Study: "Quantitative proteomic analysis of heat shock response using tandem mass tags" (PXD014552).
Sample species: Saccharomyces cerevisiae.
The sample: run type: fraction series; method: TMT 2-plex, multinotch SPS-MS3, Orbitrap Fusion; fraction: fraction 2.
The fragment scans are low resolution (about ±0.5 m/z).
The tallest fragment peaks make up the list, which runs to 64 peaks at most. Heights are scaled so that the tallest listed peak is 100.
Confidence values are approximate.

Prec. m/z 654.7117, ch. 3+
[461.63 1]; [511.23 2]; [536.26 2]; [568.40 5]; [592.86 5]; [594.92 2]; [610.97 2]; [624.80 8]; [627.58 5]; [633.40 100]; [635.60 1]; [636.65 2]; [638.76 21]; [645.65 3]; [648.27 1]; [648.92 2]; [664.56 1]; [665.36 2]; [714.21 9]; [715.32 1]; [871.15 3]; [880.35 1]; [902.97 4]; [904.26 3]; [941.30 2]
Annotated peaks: no assignments
Interpretation: no confident match
Observed mass: 1961.113 Da